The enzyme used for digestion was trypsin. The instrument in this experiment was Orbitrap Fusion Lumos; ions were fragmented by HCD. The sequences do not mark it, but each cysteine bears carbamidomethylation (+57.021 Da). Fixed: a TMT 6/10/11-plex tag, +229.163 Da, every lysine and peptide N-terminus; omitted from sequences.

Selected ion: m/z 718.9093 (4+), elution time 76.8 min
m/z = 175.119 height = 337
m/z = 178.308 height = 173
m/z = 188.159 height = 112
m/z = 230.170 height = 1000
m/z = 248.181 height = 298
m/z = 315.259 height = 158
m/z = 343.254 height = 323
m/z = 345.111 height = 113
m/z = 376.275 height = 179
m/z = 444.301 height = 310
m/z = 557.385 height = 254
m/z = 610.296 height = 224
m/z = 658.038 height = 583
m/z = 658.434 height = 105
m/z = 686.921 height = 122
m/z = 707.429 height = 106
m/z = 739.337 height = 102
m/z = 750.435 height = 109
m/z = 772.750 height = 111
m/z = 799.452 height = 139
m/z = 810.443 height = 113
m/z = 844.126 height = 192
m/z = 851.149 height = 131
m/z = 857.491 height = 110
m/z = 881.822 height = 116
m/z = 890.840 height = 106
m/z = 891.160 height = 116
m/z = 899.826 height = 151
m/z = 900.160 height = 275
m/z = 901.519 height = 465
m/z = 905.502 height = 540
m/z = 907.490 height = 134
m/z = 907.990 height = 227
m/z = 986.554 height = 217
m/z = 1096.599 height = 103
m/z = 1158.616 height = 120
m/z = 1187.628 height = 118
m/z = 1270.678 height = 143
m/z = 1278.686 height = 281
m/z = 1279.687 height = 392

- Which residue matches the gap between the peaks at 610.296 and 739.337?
  That is a gap of 129.041, so it matches glutamate (E) (residue mass 129.043).

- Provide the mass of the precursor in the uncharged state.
  From (m/z − 1.00728) × 4 we get 2871.608 Da.

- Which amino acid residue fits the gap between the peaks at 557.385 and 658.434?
  The spacing comes out at 101.049. That corresponds to threonine (T), residue mass 101.048.

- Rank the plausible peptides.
  LTITQDGNKFTVKESSNFR
Probability: 0.99
Also possible: none close

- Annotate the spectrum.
  - y1+, 175.119
- intact tag, 230.170
- a1+, 315.259
- b1+, 343.254
- b2+, 444.301
- b3+, 557.385
- y5+, 610.296
- y13+++, 658.038
- b4+, 658.434
- y6+, 739.337
- y16+++, 772.750
- y17+++, 810.443
- y18+++, 844.126
- b17+++, 851.149
- b6+, 901.519
- y13++, 986.554
- y7+, 1096.599
- y16++, 1158.616
- y9-NH3+, 1279.687

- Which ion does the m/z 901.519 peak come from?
  Identity of m/z 901.519: b6+ - the first 6 residues (LTITQD), charge 1+.

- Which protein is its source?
  Fatty acid-binding protein, intestinal (Fabp2, P55050), residues 39 to 57.

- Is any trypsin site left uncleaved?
  2, namely after K9 and K13.